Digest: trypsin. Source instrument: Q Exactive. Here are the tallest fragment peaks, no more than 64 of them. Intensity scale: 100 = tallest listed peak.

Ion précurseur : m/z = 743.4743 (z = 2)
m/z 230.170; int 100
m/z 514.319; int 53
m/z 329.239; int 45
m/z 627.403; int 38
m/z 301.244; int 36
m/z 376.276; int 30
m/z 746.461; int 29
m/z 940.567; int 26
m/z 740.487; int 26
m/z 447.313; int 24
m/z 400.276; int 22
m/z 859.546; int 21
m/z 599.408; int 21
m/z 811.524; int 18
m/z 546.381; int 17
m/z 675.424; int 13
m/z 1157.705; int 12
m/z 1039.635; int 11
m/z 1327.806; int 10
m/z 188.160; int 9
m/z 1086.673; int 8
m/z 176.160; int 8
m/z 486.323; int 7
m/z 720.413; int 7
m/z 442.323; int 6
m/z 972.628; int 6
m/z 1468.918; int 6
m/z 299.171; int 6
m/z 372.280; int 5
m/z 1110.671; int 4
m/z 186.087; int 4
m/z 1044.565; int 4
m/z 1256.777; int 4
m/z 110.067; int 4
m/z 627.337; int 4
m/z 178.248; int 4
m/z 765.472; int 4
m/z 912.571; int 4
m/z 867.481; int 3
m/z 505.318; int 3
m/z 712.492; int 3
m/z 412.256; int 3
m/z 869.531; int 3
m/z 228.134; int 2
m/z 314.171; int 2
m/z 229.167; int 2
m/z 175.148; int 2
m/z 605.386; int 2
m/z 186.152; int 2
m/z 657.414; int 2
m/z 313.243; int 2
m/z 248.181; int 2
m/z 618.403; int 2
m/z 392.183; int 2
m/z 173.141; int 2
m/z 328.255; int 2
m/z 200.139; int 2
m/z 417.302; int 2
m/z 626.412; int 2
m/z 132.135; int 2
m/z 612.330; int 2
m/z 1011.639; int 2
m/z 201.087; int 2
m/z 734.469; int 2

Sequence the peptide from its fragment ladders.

The 2+ precursor ion, m/z 743.4743, has neutral mass 1484.934 Da.

y ions: C-terminus first, starting mass water plus a proton (19.018):
y1 376.276: +357.258 = K(+229.16)
y2 447.313: +71.037 = A
y3 546.381: +99.068 = V
y4 675.424: +129.043 = E
y5 746.461: +71.037 = A
y6 859.546: +113.085 = L/I
y7 972.628: +113.082 = L/I
y8 1086.673: +114.045 = N
y9 1157.705: +71.032 = A
Going from the last y ion to the whole peptide (MH+): 328.24 = V with the terminal +229.16

Stepping through the b ions from the N-terminus, beginning from a proton (1.007):
b1 329.239: +328.232 = V with the terminal +229.16
b2 400.276: +71.037 = A
b3 514.319: +114.043 = N
b4 627.403: +113.084 = L/I
b5 740.487: +113.084 = L/I
b6 811.524: +71.037 = A
b7 940.567: +129.043 = E
b8 1039.635: +99.068 = V
b9 1110.671: +71.036 = A
From the last b ion to the whole peptide (MH+ - H2O): 357.26 = K(+229.16)

Match: (tmt)-VANIIAEVAK(tmt), calculated mass 1484.933 Da. The steps do not tell L from I, so the letters chosen there are not shown by the ladders.

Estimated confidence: almost certain
Fragment ions:
376.28  y1
447.31  y2
546.38  y3
675.42  y4
746.46  y5
859.55  y6
972.63  y7
1086.67  y8
1157.71  y9
329.24  b1
400.28  b2
514.32  b3
627.40  b4
740.49  b5
811.52  b6
940.57  b7
1039.64  b8
1110.67  b9
657.41  y4-H2O
301.24  a1
372.28  a2
486.32  a3
599.41  a4
712.49  a5
912.57  a7
1011.64  a8
734.47  parent-H2O^2+
186.09  int(AN)
200.14  int(NI-CO)
201.09  int(AE)
228.13  int(NI)
299.17  int(ANI)
314.17  int(IAE)
412.26  int(ANII)
230.17  cleaved tag